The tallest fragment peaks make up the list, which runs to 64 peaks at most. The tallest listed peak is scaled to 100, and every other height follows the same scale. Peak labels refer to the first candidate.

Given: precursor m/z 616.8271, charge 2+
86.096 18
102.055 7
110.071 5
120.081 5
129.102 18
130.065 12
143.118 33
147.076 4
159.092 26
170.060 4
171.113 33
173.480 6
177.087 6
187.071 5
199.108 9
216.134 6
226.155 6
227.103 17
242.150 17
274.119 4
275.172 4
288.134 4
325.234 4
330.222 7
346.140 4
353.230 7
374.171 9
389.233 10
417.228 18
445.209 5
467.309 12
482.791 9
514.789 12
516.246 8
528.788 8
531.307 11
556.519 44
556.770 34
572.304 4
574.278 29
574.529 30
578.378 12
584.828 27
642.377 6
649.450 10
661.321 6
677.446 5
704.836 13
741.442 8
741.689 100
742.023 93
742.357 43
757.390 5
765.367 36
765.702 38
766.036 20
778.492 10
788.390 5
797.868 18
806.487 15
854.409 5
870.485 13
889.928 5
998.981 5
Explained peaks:
177.087 y2
417.228 b3
642.377 b5
741.442 b6
870.485 b7
528.788 b8(2+)
572.304 b9(2+)
353.230 b3-CH4SO
578.378 b5-CH4SO
677.446 b6-CH4SO
806.487 b7-CH4SO
389.233 a3
584.828 prec-CH4SO(2+)
86.096 immonium L/I
102.055 immonium E
159.092 immonium W
Peptide: RM(ox)IPKVEWSA, strong
Monoisotopic mass: 1231.6383 Da; Precursor mass error: +1.1 ppm; Share of listed intensity explained: 19%; Cleavages seen: 6 of 9; From protein: Multifunctional methyltransferase subunit TRM112-like protein (TRMT112, Q9UI30); Position in protein: 44-53; Species: Homo sapiens; Neutral mass: 1231.640 Da; Residues whose order the peaks leave open: R1-I3, P4-K5

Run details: The analysed material came from Homo sapiens. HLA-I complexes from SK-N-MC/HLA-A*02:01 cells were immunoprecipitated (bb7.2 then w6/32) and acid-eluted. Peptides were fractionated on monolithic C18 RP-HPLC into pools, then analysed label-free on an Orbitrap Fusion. Recorded for this sample: run type: fraction series; strain: SK-N-MC expressing HLA-A*02:01; material: cells; health: Ewing sarcoma; treatment: interferon gamma; dose: 100 IU/mL; time: 24 h; extract: HLA class I peptides (bb7.2 immunoprecipitation); fraction: 10. These peptides were analyzed without prior protease digestion. Spectra from Orbitrap Fusion, fragmentation method HCD.